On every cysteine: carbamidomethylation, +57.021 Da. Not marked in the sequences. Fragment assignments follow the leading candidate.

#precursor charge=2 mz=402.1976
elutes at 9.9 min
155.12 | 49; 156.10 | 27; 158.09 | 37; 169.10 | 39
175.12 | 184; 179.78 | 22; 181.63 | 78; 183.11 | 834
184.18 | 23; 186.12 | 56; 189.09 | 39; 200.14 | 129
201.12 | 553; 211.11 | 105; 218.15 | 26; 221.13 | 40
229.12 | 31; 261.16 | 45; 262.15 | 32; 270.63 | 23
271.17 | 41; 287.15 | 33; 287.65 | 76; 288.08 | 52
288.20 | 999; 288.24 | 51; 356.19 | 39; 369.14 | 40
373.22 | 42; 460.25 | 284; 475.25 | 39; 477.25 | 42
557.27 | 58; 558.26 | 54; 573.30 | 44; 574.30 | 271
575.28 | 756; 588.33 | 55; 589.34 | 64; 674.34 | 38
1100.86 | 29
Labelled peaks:
- y1, 175.12
- y2, 288.20
- y4, 460.25
- y5, 575.28
- y6, 674.34
- b2, 229.12
- y1-NH3, 158.09
- y2-NH3, 271.17
- y5-H2O, 557.27
- y5-NH3, 558.26
- b2-H2O, 211.11
- a2, 201.12
- int(DGD), 288.08
Sequence: EVDGDLR (almost certain, 99%)
Modified residues: none
Formula: C32H54N10O14
Error: -1.8 ppm
Share of listed intensity explained: 58%
Cleavages seen: 5 of 6
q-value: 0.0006
Order not shown by the fragments: G4-D5

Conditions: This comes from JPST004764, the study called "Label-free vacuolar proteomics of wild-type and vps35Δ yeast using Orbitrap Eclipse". Organism(s): Saccharomyces cerevisiae. Sample details: strain: BY4741; material: isolated vacuoles; genotype: vps35 deletion; time: stationary phase. The peptides come from proteins digested with trypsin. These are HCD spectra acquired on Orbitrap Eclipse.